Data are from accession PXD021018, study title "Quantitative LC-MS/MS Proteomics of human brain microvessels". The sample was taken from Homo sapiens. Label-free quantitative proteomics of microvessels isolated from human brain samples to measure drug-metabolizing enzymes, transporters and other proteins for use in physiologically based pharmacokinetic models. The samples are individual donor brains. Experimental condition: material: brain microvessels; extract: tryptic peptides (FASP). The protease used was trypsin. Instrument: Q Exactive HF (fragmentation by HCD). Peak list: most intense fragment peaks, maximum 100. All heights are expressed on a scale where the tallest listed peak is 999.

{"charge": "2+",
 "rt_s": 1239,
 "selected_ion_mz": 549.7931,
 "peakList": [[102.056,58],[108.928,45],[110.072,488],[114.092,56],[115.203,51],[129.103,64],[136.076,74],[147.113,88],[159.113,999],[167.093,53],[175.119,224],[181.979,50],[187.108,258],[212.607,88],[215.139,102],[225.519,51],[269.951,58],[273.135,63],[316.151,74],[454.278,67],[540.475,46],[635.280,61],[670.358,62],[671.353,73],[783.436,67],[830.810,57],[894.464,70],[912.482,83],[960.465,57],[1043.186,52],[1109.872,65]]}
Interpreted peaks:
147.113  y1
454.278  y4
670.358  y6
783.436  y7
912.482  y8
187.108  b2
316.151  b3
129.103  y1-H2O
894.464  y8-H2O
159.113  a2
215.139  internal LT
102.056  imm E
110.072  imm H
First choice: SVELTDGHIK
Estimated probability: 99%
Chemical formula: C47H79N13O17 | Mass error: -0.0 ppm | Share of listed intensity explained: 67% | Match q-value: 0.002 | From protein: Laminin subunit alpha-2 (LAMA2, P24043) | Location: 2390-2399 | Organism: Homo sapiens | Peptide ends: one end was not made by the enzyme | Order taken from the database: S1-V2, T5-D6, G7-I9